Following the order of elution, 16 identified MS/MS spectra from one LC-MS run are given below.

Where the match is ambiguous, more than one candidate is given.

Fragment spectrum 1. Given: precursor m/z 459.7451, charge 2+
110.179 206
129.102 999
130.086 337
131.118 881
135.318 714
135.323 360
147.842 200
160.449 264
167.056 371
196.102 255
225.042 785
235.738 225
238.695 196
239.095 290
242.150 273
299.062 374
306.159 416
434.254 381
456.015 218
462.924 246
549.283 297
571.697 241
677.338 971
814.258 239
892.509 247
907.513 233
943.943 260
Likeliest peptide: LQQDMRK
Certainty: 95%
PTMs: none
From protein: RNA-binding protein 27 (Rbm27, Q5SFM8)
Position in protein: 823-829
Fragment assignments: {"129.102": "y1-H2O+", "130.086": "y1-NH3+", "242.150": "b2+", "434.254": "y3+", "549.283": "y4+", "677.338": "y5+"}

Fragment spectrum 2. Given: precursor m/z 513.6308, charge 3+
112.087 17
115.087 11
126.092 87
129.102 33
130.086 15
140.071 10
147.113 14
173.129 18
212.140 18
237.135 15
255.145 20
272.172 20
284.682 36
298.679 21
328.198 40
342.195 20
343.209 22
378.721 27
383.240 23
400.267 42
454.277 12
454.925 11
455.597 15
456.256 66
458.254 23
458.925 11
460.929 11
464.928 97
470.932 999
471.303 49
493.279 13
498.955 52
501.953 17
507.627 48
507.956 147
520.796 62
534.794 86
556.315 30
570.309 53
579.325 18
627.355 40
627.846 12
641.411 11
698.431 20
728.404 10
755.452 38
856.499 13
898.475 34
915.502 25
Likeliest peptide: RPTTLNLFPQVPR
Certainty: 90%
PTMs: none
From protein: C-Jun-amino-terminal kinase-interacting protein 1 (Mapk8ip1, Q9WVI9)
Position in protein: 156-168
Fragment assignments: {"112.087": "Imm-R-NH3", "237.135": "b2-NH3+", "255.145": "y2-NH3+", "272.172": "y2+", "298.679": "y5++", "342.195": "b6++", "456.256": "b4+", "507.627": "p-H2O+++", "507.956": "p-NH3+++", "520.796": "b9++", "579.325": "y5-NH3+", "856.499": "y7+"}

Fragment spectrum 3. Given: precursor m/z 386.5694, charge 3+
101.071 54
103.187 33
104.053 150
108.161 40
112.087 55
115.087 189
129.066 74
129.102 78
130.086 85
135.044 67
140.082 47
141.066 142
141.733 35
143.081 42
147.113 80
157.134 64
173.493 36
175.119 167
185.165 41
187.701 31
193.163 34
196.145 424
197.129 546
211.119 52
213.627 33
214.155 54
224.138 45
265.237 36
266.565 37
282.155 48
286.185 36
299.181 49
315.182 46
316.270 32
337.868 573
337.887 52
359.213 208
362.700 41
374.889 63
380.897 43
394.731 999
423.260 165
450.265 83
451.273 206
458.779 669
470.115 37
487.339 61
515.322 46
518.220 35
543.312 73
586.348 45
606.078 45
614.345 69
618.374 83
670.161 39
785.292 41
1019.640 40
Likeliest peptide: QLAARMAIRK
Certainty: 99%
PTMs: none
From protein: Beta-1,3-galactosyltransferase 5 (B3galt5, Q9JI67)
Position in protein: 67-76
Fragment assignments: {"101.071": "a1+", "104.053": "Imm-M", "112.087": "Imm-R-NH3", "129.102": "y1-H2O+", "130.086": "y1-NH3+", "147.113": "y1+", "214.155": "a2+", "224.138": "b2-H2O+", "286.185": "y2-NH3+", "299.181": "int(AAR)", "362.700": "b7-H2O++", "380.897": "p-NH3+++", "423.260": "y7++", "450.265": "y8-NH3++", "458.779": "y8++", "487.339": "y4+", "515.322": "y9++", "618.374": "y5+"}

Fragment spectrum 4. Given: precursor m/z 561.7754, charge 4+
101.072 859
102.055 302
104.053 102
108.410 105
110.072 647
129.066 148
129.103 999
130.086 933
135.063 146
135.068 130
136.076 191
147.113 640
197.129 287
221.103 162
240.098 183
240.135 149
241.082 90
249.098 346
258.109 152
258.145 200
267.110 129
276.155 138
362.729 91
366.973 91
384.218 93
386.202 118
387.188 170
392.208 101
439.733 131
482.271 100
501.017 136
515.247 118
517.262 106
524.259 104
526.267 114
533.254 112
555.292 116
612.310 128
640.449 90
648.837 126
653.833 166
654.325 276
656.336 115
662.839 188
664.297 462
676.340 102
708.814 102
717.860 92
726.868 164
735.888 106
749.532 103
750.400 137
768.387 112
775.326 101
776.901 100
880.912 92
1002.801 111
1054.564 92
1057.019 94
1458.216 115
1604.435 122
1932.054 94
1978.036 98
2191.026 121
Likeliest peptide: QLREEQQRQQQQMEQEK
Certainty: 90%
PTMs: none
From protein: Plectin (Plec, Q9QXS1)
Position in protein: 2674-2690
Fragment assignments: {"101.072": "a1+", "102.055": "Imm-E", "104.053": "Imm-M", "129.103": "y1-H2O+", "130.086": "y1-NH3+", "147.113": "y1+", "240.098": "int(EQ-H2O)", "258.109": "int(EQ)", "258.145": "y2-H2O+", "276.155": "y2+", "386.202": "y3-H2O+", "387.188": "y3-NH3+", "515.247": "y4-H2O+", "526.267": "b8-NH3++", "533.254": "y4+", "653.833": "b10-H2O++", "654.325": "b10-NH3++", "656.336": "b5+", "662.839": "b10++", "664.297": "y5+", "717.860": "b11-H2O++", "726.868": "b11++", "775.326": "y6-NH3+"}

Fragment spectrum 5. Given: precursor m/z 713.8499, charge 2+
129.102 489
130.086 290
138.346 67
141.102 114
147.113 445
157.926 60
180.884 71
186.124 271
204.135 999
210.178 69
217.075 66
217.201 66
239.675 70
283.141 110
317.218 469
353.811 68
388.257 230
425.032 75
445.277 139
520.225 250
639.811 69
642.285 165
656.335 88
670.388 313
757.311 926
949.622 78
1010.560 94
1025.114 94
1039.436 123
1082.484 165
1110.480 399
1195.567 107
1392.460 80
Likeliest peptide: DGSPREDPQGALGK
Certainty: 99%
PTMs: none
From protein: Epiplakin (Eppk1, Q8R0W0)
Position in protein: 6111-6124
Fragment assignments: {"129.102": "y1-H2O+", "130.086": "y1-NH3+", "147.113": "y1+", "186.124": "y2-H2O+", "204.135": "y2+", "283.141": "int(PQG)", "317.218": "y3+", "388.257": "y4+", "445.277": "y5+", "520.225": "b10++", "642.285": "b6+", "656.335": "y13++", "670.388": "y7+", "757.311": "b7+", "1039.436": "b10+", "1082.484": "a11+", "1110.480": "b11+"}

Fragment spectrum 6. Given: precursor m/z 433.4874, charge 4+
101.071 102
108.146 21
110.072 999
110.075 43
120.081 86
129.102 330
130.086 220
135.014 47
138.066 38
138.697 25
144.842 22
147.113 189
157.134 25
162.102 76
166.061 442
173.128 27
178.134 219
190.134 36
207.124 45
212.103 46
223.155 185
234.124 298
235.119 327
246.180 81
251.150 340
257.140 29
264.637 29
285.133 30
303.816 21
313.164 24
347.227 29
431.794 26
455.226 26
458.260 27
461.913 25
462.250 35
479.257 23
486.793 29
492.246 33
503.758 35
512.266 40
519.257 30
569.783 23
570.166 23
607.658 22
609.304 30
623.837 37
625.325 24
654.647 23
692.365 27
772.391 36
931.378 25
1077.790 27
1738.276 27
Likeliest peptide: LHPHFSRIMHQTVK
Certainty: 90%
PTMs: none
From protein: Hexokinase-1 (Hk1, P17710)
Position in protein: 923-936
Fragment assignments: {"101.071": "Imm-Q", "110.072": "Imm-H", "120.081": "Imm-F", "129.102": "y1-H2O+", "130.086": "y1-NH3+", "147.113": "y1+", "207.124": "int(HP-CO)", "223.155": "a2+", "235.119": "int(HP)", "246.180": "y2+", "251.150": "b2+", "257.140": "int(HF-CO)", "285.133": "int(HF)", "347.227": "y3+", "458.260": "y4-NH3+", "461.913": "y11+++", "462.250": "y11+++ 13C", "623.837": "y10++", "692.365": "y11++"}

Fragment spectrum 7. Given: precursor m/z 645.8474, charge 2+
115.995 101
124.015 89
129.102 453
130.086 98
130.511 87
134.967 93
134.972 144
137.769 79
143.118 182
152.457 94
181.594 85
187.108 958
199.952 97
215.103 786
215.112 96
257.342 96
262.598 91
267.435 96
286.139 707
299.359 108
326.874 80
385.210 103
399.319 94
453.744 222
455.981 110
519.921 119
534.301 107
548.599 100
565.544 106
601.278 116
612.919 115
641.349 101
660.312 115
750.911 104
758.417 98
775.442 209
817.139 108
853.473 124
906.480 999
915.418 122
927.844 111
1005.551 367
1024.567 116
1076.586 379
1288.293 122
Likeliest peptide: DVAVMQLRSGSK
Certainty: 90%
PTMs: none
From protein: Coatomer subunit alpha (Copa, Q8CIE6)
Position in protein: 351-362
Fragment assignments: {"129.102": "y1-H2O+", "130.086": "y1-NH3+", "187.108": "a2+", "215.103": "b2+", "286.139": "b3+", "385.210": "b4+", "453.744": "y8++", "534.301": "y5+", "758.417": "y7-NH3+", "775.442": "y7+", "906.480": "y8+", "1005.551": "y9+", "1076.586": "y10+"}

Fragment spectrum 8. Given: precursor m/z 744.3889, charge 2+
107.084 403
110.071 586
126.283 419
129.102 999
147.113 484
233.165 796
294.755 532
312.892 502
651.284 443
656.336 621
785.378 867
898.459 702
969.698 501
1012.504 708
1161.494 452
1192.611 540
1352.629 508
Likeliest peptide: LRAAEDELNIESK
Certainty: 90%
PTMs: none
From protein: Mitochondrial inner membrane m-AAA protease component paraplegin (Spg7, Q3ULF4)
Position in protein: 226-238
Fragment assignments: {"129.102": "y1-H2O+", "147.113": "y1+", "656.336": "b6+", "785.378": "b7+", "898.459": "b8+", "1012.504": "b9+"}

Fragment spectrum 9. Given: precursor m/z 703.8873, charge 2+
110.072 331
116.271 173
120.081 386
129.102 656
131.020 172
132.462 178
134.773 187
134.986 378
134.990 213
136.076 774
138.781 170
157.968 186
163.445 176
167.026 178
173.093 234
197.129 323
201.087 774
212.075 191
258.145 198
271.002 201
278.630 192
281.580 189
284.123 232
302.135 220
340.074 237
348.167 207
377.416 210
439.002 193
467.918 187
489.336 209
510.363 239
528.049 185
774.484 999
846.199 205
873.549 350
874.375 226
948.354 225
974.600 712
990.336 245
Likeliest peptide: AETMTVSSLAIRK
Certainty: 90%
PTMs: none
From protein: Band 4.1-like protein 1 (Epb41l1, Q9Z2H5)
Position in protein: 696-708
Fragment assignments: {"129.102": "y1-H2O+", "173.093": "a2+", "201.087": "b2+", "284.123": "b3-H2O+", "302.135": "b3+", "774.484": "y7+", "873.549": "y8+", "974.600": "y9+"}

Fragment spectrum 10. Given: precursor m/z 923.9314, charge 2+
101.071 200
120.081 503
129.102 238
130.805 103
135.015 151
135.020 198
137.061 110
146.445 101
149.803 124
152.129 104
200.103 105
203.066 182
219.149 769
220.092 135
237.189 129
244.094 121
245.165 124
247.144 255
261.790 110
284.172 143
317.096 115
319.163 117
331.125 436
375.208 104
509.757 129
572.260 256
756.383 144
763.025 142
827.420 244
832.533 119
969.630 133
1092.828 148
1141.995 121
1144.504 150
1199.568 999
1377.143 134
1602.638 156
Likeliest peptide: FVSDQAPSGMAALC(+57.02)QHK
Certainty: 90%
PTMs: carbamidomethylation on C14
From protein: Myosin XVB (Myo15b, I7HPW8)
Position in protein: 1598-1614
Fragment assignments: {"101.071": "Imm-Q", "120.081": "Imm-F", "129.102": "y1-H2O+", "200.103": "int(QA)", "203.066": "int(SD)", "219.149": "a2+", "244.094": "int(DQ)", "247.144": "b2+", "284.172": "y2+", "331.125": "int(SDQ)", "572.260": "y4+", "756.383": "y6+", "827.420": "y7+", "1144.504": "b12-H2O+", "1199.568": "y11+"}

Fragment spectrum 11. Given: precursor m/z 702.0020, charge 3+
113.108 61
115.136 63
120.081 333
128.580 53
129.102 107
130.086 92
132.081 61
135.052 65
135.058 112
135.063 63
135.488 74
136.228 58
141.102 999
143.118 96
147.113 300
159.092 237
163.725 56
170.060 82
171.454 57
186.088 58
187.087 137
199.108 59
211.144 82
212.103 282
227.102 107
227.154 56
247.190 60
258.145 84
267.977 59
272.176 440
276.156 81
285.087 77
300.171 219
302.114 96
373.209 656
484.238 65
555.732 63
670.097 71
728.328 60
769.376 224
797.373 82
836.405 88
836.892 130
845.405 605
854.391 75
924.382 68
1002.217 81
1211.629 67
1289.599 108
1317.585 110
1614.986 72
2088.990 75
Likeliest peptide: LWDPRTPC(+57.02)NAGTFSQPEK
Certainty: 90%
PTMs: carbamidomethylation on C8
From protein: Mitotic checkpoint protein BUB3 (Bub3, Q9WVA3)
Position in protein: 122-139
Fragment assignments: {"120.081": "Imm-F", "129.102": "y1-H2O+", "130.086": "y1-NH3+", "147.113": "y1+", "159.092": "Imm-W", "186.088": "int(NA)", "199.108": "int(TP)", "227.102": "int(PE)", "258.145": "y2-H2O+", "272.176": "a2+", "276.156": "y2+", "300.171": "b2+", "302.114": "int(WD)", "373.209": "y3+", "484.238": "y4-NH3+", "836.892": "y15-NH3++", "845.405": "y15++", "1317.585": "y12-H2O+"}

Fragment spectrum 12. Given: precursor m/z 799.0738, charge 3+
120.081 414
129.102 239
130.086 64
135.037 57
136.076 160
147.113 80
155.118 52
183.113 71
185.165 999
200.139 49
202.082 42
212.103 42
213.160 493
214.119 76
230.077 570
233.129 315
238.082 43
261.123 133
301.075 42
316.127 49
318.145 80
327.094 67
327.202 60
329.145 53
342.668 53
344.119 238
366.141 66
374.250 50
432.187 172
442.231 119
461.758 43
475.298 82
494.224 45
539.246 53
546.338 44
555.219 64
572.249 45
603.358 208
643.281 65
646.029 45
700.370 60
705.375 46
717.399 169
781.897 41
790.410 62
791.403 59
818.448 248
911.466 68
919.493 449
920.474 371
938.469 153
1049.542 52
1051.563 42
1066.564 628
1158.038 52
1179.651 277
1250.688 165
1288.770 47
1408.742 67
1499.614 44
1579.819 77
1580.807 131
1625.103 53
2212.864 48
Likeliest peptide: IVNDNPYGNGTAIFTTNGATARK
Certainty: 99%
PTMs: none
From protein: Methylmalonate-semialdehyde/malonate-semialdehyde dehydrogenase [acylating], mitochondrial (Aldh6a1, Q9EQ20)
Position in protein: 437-459
Fragment assignments: {"120.081": "Imm-F", "129.102": "y1-H2O+", "130.086": "y1-NH3+", "136.076": "Imm-Y", "147.113": "y1+", "185.165": "a2+", "202.082": "int(ND-CO)", "212.103": "int(NP)", "213.160": "b2+", "214.119": "int(VN)", "230.077": "int(ND)", "233.129": "int(PY-CO)", "261.123": "int(PY)", "318.145": "int(PYG)", "327.202": "b3+", "329.145": "int(VND)", "344.119": "int(NDN)", "374.250": "y3+", "432.187": "int(NPYG)", "442.231": "b4+", "475.298": "y4+", "539.246": "b5-NH3+", "546.338": "y5+", "603.358": "y6+", "700.370": "y7-NH3+", "717.399": "y7+", "781.897": "y16-NH3++", "790.410": "y16++", "818.448": "y8+", "911.466": "y18-H2O++", "919.493": "y9+", "920.474": "y18++", "1049.542": "y10-NH3+", "1066.564": "y10+", "1179.651": "y11+", "1250.688": "y12+", "1408.742": "y14+", "1579.819": "y16+"}

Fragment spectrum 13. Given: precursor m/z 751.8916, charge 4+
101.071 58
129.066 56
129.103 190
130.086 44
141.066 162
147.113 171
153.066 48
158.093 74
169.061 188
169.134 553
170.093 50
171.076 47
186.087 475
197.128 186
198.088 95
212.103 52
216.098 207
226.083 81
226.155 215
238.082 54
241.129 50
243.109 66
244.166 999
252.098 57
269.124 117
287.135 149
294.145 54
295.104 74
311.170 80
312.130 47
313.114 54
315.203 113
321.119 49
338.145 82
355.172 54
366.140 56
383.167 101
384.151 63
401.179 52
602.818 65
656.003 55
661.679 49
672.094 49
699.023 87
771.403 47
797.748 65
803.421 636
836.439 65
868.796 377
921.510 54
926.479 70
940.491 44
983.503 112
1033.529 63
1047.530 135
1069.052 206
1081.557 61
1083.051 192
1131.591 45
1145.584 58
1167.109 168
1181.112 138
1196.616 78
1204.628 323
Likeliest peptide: ANTNPVPC(+57.02)GLTARETFPRTPPGINQAPK
Certainty: 90%
PTMs: carbamidomethylation on C8
From protein: Mitotic interactor and substrate of PLK1 (Misp, Q9D279)
Position in protein: 176-203
Fragment assignments: {"101.071": "Imm-Q", "129.103": "y1-H2O+", "130.086": "y1-NH3+", "147.113": "y1+", "158.093": "a2+", "169.061": "b2-NH3+", "169.134": "int(PV-CO)", "186.087": "b2+", "197.128": "int(PV)", "198.088": "int(NT-H2O)", "212.103": "int(NP)", "216.098": "int(NT)", "226.155": "y2-H2O+", "243.109": "int(NQ)", "244.166": "y2+", "269.124": "b3-H2O+", "287.135": "b3+", "311.170": "int(NPV)", "315.203": "y3+", "383.167": "b4-H2O+", "384.151": "b4-NH3+", "401.179": "b4+", "803.421": "y22+++", "836.439": "y23+++", "868.796": "y24+++", "921.510": "y9+", "940.491": "y26+++", "1204.628": "y22++"}

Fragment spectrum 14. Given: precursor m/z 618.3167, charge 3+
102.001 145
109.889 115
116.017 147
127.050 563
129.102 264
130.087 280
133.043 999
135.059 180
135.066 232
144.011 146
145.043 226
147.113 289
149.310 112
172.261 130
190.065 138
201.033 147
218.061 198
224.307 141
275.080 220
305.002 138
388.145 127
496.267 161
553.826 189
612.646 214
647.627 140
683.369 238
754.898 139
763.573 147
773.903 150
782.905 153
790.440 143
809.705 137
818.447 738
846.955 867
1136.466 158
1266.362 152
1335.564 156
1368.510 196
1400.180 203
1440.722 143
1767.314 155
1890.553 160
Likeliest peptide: C(+57.02)GGTLEERAQRLFSTK
Certainty: 90%
PTMs: carbamidomethylation on C1
From protein: Splicing factor 3A subunit 3 (Sf3a3, Q9D554)
Position in protein: 274-289
Fragment assignments: {"129.102": "y1-H2O+", "130.087": "y1-NH3+", "133.043": "a1+", "147.113": "y1+", "190.065": "a2+", "218.061": "b2+", "275.080": "b3+", "553.826": "y9++", "612.646": "p-NH3+++", "818.447": "y14++", "846.955": "y15++"}

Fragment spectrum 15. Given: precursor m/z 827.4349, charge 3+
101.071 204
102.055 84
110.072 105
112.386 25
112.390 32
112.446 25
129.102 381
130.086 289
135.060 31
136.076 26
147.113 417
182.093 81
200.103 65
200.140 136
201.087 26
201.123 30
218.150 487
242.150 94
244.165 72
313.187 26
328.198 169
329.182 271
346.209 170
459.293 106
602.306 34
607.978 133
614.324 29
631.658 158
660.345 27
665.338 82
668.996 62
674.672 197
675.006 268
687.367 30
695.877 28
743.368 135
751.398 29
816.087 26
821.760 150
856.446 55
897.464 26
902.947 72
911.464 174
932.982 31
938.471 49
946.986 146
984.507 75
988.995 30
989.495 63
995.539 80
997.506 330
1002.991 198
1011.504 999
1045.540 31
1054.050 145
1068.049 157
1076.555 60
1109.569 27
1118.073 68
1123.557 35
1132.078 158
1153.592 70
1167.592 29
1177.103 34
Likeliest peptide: RSIQEELQHLRQSSEAEIQAK
Certainty: 99%
PTMs: none
From protein: Plectin (Plec, Q9QXS1)
Position in protein: 1561-1581
Fragment assignments: {"101.071": "Imm-Q", "102.055": "Imm-E", "110.072": "Imm-H", "129.102": "y1-H2O+", "130.086": "y1-NH3+", "147.113": "y1+", "200.103": "int(QA)", "200.140": "y2-H2O+", "201.087": "int(EA)", "201.123": "y2-NH3+", "218.150": "y2+", "242.150": "int(IQ)", "313.187": "int(IQA)", "328.198": "y3-H2O+", "329.182": "y3-NH3+", "346.209": "y3+", "459.293": "y4+", "614.324": "b5+", "687.367": "b11-NH3++", "695.877": "b11++", "743.368": "b6+", "751.398": "b12-NH3++", "821.760": "p-NH3+++", "856.446": "b7+", "902.947": "b15-NH3++", "911.464": "b15++", "938.471": "b16-NH3++", "946.986": "b16++", "984.507": "b8+", "989.495": "y17-H2O++", "1002.991": "b17-NH3++", "1011.504": "b17++", "1068.049": "b18++", "1123.557": "b19-NH3++", "1132.078": "b19++", "1153.592": "y20-H2O++", "1167.592": "b20++"}

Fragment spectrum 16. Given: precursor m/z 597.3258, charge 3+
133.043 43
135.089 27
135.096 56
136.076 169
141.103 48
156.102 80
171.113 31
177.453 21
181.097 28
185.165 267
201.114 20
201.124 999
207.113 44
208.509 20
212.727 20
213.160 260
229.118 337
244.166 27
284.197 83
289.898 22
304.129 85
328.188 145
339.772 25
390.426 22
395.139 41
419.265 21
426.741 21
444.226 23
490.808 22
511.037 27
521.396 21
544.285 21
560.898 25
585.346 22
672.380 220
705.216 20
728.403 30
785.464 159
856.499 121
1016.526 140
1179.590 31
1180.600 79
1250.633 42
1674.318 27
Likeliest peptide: DIVLVAYC(+57.02)ALGSQRPK
Certainty: 99%
PTMs: carbamidomethylation on C8
From protein: Aldo-keto reductase family 1, member C19 (Akr1c19, G3X9Y6)
Position in protein: 210-225
Fragment assignments: {"133.043": "Imm-C(cam)", "136.076": "Imm-Y", "171.113": "int(VA)", "185.165": "int(IV-CO)", "201.124": "a2+", "213.160": "int(IV)", "229.118": "b2+", "244.166": "y2+", "284.197": "int(LVA)", "328.188": "b3+", "395.139": "int(AYC(+57.02))", "672.380": "y6+", "785.464": "y7+", "856.499": "y8+", "1016.526": "y9+", "1179.590": "y10+", "1250.633": "y11+"}

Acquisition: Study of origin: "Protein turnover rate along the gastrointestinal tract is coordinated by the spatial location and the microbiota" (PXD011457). The material is from Mus musculus. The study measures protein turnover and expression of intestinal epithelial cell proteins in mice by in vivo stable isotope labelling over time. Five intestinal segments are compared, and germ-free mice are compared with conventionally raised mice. The sample: fraction: SAX fraction pH 11. The protease used was trypsin. Acquired with HCD fragmentation.